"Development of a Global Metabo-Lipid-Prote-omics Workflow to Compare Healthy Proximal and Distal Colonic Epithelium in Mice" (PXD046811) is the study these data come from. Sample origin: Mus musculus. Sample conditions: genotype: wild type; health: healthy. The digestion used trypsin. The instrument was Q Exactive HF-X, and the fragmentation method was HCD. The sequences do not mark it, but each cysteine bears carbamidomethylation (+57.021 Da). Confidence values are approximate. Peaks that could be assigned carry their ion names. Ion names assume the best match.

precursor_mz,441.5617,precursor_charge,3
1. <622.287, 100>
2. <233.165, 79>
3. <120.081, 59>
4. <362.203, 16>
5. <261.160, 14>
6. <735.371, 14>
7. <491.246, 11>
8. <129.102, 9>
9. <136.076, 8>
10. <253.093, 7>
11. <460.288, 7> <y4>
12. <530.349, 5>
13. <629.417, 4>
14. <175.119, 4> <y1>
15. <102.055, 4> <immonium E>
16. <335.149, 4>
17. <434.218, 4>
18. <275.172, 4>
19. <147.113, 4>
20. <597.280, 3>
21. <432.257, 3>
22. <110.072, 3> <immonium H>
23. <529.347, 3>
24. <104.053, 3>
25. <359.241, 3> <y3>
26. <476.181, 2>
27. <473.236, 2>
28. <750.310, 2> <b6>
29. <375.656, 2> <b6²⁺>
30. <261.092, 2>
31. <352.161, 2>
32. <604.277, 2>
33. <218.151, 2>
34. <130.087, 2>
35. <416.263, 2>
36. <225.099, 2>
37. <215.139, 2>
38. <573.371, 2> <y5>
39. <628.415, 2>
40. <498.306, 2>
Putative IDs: {"KN(-nh3)HEEEITALR": "very low"}
Neutral mass: 1321.663 Da